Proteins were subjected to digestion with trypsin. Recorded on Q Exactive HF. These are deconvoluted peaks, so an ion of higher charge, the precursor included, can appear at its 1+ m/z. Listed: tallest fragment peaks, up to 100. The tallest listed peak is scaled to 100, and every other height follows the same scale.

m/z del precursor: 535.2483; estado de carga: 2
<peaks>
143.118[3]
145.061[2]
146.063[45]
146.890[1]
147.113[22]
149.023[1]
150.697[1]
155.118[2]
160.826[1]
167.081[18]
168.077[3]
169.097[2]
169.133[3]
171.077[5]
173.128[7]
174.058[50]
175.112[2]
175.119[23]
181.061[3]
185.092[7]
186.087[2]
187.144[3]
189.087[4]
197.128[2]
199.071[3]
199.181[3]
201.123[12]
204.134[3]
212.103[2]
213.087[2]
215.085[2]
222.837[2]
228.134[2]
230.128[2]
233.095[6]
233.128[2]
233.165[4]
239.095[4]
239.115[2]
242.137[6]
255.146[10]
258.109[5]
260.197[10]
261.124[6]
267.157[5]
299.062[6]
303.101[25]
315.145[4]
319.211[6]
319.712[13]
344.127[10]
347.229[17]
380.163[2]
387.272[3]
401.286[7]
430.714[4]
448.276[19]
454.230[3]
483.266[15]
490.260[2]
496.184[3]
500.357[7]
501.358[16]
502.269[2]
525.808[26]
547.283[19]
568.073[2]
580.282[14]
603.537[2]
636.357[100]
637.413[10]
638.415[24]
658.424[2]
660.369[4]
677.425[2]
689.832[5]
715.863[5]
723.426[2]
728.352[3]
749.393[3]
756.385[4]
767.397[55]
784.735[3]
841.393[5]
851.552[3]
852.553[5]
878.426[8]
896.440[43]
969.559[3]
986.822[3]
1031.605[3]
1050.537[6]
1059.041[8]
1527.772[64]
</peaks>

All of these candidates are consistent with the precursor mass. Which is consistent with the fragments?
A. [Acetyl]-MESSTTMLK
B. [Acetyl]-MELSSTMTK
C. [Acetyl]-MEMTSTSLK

C fits best. Matches (b and y ions) = 6 for A, 5 for B and 9 for C.

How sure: 99%
Fragment matches: y6 636.357, y7 767.397, b1 174.058, a1 146.063, y8 896.440, b2 303.101, y1 147.113, y4 448.276, y3 347.229, internal SL 201.123, y2 260.197, y8-H2O 878.426, internal SL-CO 173.128, internal MT 233.095, internal TS-H2O 171.077, internal TS 189.087, y7-H2O 749.393, internal MT-H2O 215.085